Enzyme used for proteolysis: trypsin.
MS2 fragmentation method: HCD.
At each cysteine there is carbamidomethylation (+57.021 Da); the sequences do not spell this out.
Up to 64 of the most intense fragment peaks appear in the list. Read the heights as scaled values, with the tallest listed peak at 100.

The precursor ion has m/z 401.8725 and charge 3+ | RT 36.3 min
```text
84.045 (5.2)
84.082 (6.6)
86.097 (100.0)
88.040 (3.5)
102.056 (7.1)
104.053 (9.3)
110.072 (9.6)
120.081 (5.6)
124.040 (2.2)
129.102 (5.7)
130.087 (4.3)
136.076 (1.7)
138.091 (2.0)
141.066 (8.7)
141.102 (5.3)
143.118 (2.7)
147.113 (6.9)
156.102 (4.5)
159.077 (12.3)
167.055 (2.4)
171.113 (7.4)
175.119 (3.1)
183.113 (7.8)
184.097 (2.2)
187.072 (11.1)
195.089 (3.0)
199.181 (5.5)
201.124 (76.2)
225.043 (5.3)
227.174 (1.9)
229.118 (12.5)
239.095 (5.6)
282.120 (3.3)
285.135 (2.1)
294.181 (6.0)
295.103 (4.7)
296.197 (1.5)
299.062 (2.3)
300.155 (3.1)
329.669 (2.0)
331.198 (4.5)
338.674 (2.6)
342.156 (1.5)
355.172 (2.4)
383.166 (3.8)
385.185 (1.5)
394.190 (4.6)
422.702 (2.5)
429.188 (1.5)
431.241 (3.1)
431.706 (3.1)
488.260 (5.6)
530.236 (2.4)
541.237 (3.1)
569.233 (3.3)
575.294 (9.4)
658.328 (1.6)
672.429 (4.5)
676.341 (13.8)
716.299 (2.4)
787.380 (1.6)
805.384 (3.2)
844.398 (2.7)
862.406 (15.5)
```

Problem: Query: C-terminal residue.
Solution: That is lysine (K).

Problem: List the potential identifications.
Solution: DLIGETSGHFK - very strong

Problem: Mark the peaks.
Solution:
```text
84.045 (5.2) [immonium E-H2O]
84.082 (6.6) [immonium K-NH3]
86.097 (100.0) [immonium L/I]
88.040 (3.5) [a1]
102.056 (7.1) [immonium E]
104.053 (9.3) [unassigned]
110.072 (9.6) [immonium H]
120.081 (5.6) [immonium F]
124.040 (2.2) [unassigned]
129.102 (5.7) [y1-H2O]
130.087 (4.3) [y1-NH3]
136.076 (1.7) [unassigned]
138.091 (2.0) [unassigned]
141.066 (8.7) [unassigned]
141.102 (5.3) [unassigned]
143.118 (2.7) [internal IG-CO]
147.113 (6.9) [y1]
156.102 (4.5) [unassigned]
159.077 (12.3) [internal GE-CO]
167.055 (2.4) [unassigned]
171.113 (7.4) [internal IG]
175.119 (3.1) [unassigned]
183.113 (7.8) [unassigned]
184.097 (2.2) [unassigned]
187.072 (11.1) [internal GE]
195.089 (3.0) [internal GH]
199.181 (5.5) [internal LI-CO]
201.124 (76.2) [a2]
225.043 (5.3) [unassigned]
227.174 (1.9) [internal LI]
229.118 (12.5) [b2]
239.095 (5.6) [unassigned]
282.120 (3.3) [internal SGH]
285.135 (2.1) [internal HF]
294.181 (6.0) [y2]
295.103 (4.7) [unassigned]
296.197 (1.5) [unassigned]
299.062 (2.3) [unassigned]
300.155 (3.1) [internal IGE]
329.669 (2.0) [y6-H2O++]
331.198 (4.5) [unassigned]
338.674 (2.6) [y6++]
342.156 (1.5) [internal GHF]
355.172 (2.4) [unassigned]
383.166 (3.8) [internal TSGH]
385.185 (1.5) [unassigned]
394.190 (4.6) [y7-H2O++]
422.702 (2.5) [y8-H2O++]
429.188 (1.5) [internal SGHF]
431.241 (3.1) [y3]
431.706 (3.1) [y8++]
488.260 (5.6) [y4]
530.236 (2.4) [unassigned]
541.237 (3.1) [unassigned]
569.233 (3.3) [unassigned]
575.294 (9.4) [y5]
658.328 (1.6) [y6-H2O]
672.429 (4.5) [unassigned]
676.341 (13.8) [y6]
716.299 (2.4) [unassigned]
787.380 (1.6) [y7-H2O]
805.384 (3.2) [y7]
844.398 (2.7) [y8-H2O]
862.406 (15.5) [y8]
```

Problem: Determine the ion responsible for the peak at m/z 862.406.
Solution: The peak at m/z 862.406 belongs to y8, i.e. the last 8 residues (GETSGHFK), charge 1+.

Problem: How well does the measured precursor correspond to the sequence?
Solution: We calculate m/z 401.8717, so the error is +2.1 ppm.

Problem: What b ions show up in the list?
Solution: b2.

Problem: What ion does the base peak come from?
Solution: The peak at m/z 86.097 belongs to immonium L/I, i.e. the immonium ion of leucine or isoleucine.